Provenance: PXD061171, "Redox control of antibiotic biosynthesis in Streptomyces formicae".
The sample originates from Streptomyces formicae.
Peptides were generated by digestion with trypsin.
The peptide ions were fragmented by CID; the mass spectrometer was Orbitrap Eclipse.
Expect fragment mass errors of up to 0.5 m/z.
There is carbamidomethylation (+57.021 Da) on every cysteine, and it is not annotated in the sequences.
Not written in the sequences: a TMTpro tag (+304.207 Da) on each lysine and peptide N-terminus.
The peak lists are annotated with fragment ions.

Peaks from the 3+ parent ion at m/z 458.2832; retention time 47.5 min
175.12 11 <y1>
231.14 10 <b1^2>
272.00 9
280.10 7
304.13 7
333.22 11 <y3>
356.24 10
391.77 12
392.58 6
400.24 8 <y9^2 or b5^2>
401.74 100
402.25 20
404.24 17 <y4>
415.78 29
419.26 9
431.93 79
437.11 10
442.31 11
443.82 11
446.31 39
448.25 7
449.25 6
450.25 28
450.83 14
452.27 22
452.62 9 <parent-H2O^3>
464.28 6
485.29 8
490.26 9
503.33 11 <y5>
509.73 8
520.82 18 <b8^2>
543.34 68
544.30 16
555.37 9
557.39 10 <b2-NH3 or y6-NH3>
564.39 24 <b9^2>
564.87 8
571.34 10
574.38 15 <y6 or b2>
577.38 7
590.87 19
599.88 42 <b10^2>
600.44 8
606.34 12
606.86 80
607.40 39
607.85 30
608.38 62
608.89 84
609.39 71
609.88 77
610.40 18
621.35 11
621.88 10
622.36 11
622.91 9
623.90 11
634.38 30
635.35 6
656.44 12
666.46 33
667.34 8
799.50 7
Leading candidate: RLPGAAVASAR (prob. 90%)
Modifications: only the fixed ones
Chemical formula: C53[13C]7H106N18[15N]2O16
Precursor mass error: +0.5 ppm
Cleavages seen: 6 of 10
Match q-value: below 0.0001
Protein's organism: Streptomyces formicae
Precursor neutral mass: 1371.828 Da